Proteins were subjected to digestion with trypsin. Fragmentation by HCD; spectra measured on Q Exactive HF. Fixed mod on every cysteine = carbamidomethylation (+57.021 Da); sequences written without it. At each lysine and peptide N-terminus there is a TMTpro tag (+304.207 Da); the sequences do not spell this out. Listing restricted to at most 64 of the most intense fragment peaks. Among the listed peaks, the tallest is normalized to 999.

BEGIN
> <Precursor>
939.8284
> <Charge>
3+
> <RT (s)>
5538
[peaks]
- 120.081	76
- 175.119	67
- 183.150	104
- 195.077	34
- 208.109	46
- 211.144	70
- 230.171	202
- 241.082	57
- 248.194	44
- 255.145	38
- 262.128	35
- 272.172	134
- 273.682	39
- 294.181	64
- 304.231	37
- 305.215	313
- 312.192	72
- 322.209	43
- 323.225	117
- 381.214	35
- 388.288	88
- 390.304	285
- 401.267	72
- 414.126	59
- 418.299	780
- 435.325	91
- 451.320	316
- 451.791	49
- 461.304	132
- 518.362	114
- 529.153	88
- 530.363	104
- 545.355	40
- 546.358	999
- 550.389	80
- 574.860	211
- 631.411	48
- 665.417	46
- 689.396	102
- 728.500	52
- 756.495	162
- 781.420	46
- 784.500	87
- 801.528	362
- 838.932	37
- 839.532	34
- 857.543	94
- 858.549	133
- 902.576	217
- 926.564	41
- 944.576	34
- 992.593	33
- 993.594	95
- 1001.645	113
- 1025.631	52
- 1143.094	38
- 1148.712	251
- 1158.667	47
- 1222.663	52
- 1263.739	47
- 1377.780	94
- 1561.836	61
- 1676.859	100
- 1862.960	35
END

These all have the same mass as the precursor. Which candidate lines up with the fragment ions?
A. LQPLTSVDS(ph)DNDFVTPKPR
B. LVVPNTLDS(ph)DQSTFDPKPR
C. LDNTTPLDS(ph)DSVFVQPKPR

LQPLTSVDS(ph)DNDFVTPKPR, choice A. b and y ions matched: 18 for A, 5 for B and 6 for C.

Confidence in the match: high
Fragment assignments: 120.08 = immonium F, 175.12 = y(1), 183.15 = int(PL-28), 211.14 = int(PL), 255.15 = y(2)-17, 272.17 = y(2), 294.18 = int(PLT-18), 305.22 = cleaved tag, 312.19 = int(PLT), 390.30 = a(1), 401.27 = y(4)^2, 418.30 = b(1), 451.79 = y(5)^2, 518.36 = a(2), 530.36 = int(PK), 546.36 = b(2), 574.86 = y(7)^2, 631.41 = int(TPK), 689.40 = y(9)^2, 728.50 = a(4), 756.50 = b(4), 781.42 = y(11)-98^2, 784.50 = y(4)-17, 801.53 = y(4), 838.93 = y(12)-98^2, 839.53 = b(5)-18, 857.54 = b(5), 902.58 = y(5), 926.56 = b(6)-18, 944.58 = b(6), 1001.65 = y(6), 1025.63 = b(7)-18, 1148.71 = y(7), 1158.67 = b(8), 1263.74 = y(8), 1377.78 = y(9), 1561.84 = y(11)-98, 1676.86 = y(12)-98, 1862.96 = y(14)-98